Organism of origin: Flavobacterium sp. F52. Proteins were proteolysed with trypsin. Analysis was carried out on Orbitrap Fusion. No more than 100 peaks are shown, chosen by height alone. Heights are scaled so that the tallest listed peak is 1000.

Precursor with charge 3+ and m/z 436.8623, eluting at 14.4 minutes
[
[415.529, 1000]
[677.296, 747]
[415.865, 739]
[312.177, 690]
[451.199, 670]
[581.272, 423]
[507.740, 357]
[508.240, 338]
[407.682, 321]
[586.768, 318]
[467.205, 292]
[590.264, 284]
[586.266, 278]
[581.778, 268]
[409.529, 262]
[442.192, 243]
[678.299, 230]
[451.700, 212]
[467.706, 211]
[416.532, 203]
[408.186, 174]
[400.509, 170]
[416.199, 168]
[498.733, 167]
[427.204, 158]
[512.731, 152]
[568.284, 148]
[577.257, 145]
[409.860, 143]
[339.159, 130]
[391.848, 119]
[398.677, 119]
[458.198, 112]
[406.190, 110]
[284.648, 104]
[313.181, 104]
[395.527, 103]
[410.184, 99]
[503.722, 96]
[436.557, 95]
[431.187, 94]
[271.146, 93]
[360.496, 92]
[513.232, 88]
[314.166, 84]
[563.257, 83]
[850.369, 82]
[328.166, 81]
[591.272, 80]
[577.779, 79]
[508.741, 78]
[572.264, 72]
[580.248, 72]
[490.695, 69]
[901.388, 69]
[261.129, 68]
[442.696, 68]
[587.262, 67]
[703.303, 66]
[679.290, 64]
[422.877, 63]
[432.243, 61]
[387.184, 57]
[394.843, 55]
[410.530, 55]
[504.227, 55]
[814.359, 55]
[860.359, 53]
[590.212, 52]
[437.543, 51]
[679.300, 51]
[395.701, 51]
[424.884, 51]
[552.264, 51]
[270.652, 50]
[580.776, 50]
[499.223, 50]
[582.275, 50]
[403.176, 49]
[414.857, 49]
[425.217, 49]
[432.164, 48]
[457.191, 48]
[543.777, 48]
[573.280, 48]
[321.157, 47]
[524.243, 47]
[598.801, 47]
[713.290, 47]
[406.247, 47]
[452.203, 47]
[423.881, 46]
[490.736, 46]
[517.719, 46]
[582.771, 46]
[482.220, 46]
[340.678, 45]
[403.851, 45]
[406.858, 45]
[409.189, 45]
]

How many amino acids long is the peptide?
Residue count: 10.

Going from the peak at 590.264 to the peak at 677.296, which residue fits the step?
The two peaks differ by 87.032; this matches serine (S), residue mass 87.032.

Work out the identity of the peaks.
415.53 is p-CH4SO+++; 677.30 is y5; 415.87 is p-CH4SO+++ M+1; 312.18 is y2; 451.20 is y7++; 581.27 is y9++; 507.74 is y8++; 508.24 is y8++ M+1; 407.68 is y6++; 590.26 is y4; 581.78 is y9++ M+1; 442.19 is y7-H2O++; 678.30 is y5 M+1; 451.70 is y7++ M+1; 416.53 is p-CH4SO+++ M+3; 408.19 is y6++ M+1; 416.20 is p-CH4SO+++ M+2; 498.73 is y8-H2O++; 427.20 is y3; 568.28 is b5-CH4SO; 398.68 is y6-H2O++; 313.18 is y2 M+1; 431.19 is p-NH3+++; 591.27 is y4 M+1; 508.74 is y8++ M+2; 901.39 is y7; 442.70 is y7-H2O++ M+1; 814.36 is y6; 679.30 is y5 M+2; 499.22 is y8-NH3++; 582.28 is y9++ M+2; 452.20 is y7++ M+2

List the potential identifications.
1) M[Oxidation]FLSHSYDHR [0.99]

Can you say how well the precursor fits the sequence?
Taking 436.8645 as the calculated m/z, the error equals -5.1 ppm.

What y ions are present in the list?
y2, y3, y4, y5, y6, y7, y8 and y9.

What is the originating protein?
Dihydrolipoamide acetyltransferase component of pyruvate dehydrogenase complex (EJB19_12435, A0AA94JN42, Flavobacterium columnare), residues 401 to 410 (other genes whose proteins hold it: 7).

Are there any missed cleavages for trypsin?
There are none.